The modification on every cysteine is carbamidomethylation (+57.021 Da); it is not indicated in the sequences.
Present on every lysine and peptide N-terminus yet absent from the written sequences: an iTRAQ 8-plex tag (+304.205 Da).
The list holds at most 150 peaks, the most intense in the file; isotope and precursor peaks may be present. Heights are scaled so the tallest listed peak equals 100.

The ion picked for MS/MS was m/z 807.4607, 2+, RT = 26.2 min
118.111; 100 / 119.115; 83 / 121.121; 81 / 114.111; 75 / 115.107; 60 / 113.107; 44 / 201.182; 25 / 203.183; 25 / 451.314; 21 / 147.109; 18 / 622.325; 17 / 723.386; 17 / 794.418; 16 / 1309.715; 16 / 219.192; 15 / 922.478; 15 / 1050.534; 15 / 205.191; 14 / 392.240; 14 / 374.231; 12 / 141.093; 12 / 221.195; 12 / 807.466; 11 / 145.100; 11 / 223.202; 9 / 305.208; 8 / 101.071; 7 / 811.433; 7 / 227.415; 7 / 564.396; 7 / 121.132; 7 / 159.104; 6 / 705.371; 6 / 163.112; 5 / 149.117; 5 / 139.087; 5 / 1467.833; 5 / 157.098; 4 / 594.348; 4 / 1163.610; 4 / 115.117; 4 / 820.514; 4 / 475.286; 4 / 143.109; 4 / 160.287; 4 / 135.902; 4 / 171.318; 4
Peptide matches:
  STETAQQLK, probability 90%
PTMs: only the fixed ones; Elemental formula: C55[13C]14H120N18[15N]2O23; Precursor error: -11.0 ppm; Explained intensity: 73%; Bond coverage: 7 of 8; Source protein: Negative elongation factor complex member A (NELFA, A0A452F4D8)
Assignments:
Q immonium 101.071
tag reporter 113.107
tag reporter 114.111
tag reporter 115.107
tag reporter 115.117
tag reporter 118.111
tag reporter 119.115
tag reporter 121.121
intact tag 305.208
b1+ 392.240
y1+ 451.314
b2-H2O+ 475.286
y2+ 564.396
a3+ 594.348
b3+ 622.325
b4-H2O+ 705.371
b4+ 723.386
b5+ 794.418
prec++ 807.466
y4+ 820.514
b6+ 922.478
b7+ 1050.534
b8+ 1163.610

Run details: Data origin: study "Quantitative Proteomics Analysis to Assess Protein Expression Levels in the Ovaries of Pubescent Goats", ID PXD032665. Sample organism: Capra hircus. The protease used was trypsin. Instrument for these spectra: Q Exactive HF.